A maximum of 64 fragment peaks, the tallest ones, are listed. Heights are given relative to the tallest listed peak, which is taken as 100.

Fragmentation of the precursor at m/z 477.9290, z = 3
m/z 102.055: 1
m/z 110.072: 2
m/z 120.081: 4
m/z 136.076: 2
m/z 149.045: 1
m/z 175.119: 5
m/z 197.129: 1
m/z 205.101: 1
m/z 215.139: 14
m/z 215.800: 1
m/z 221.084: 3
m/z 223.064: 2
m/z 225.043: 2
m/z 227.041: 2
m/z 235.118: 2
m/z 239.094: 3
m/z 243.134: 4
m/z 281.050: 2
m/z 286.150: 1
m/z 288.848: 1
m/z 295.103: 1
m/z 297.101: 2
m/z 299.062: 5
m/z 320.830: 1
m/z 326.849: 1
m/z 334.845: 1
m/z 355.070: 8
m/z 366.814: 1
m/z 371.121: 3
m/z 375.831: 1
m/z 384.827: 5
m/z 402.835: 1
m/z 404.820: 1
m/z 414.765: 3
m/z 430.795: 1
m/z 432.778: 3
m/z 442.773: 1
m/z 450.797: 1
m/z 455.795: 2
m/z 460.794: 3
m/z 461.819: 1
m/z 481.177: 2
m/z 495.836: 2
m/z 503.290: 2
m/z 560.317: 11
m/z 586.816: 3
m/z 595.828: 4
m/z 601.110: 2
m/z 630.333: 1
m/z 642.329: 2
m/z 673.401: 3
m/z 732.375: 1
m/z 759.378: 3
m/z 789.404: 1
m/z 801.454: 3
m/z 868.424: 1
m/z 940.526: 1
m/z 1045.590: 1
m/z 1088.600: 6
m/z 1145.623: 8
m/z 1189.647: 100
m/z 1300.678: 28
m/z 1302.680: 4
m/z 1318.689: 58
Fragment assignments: 175.119 y1, 503.290 y4, 560.317 y5, 673.401 y6, 801.454 y7, 1088.600 y9, 1189.647 y10, 1318.689 y11, 243.134 b2, 759.378 b6, 286.150 y2-NH3, 940.526 y8-NH3, 586.816 y10-NH3(2+), 1300.678 y11-H2O, 215.139 a2, 102.055 Imm-E
Best candidate: LETMRQLGSLQR, 99%
Chemical formula: C59H106N20O19S | Monoisotopic mass: 1430.7664 Da | Error: -0.8 ppm | Bonds covered: 8 of 11 | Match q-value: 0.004 | Protein: Ameloblastin (AMBN, Q9NP70) | Protein positions: 44-55 | Species: Homo sapiens | Observed mass: 1430.765 Da | Stretches of unproven order: M4-R5, S9-Q11

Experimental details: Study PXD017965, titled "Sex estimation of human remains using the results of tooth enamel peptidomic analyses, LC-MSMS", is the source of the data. Derived from Homo sapiens. The study tests whether LC-MS/MS peptidomics of tooth enamel can estimate the sex of human remains by detecting X- and Y-chromosome amelogenin peptides. Teeth from 23 individuals of different archaeological age, preservation state and tooth generation (deciduous and permanent) were acid-etched and analysed. Two teeth were etched three times in succession; the others were etched once. Conditions of this sample: material: tooth enamel (archaeological remains). The peptides went into the measurement without being digested by a protease. The instrument used was Q Exactive.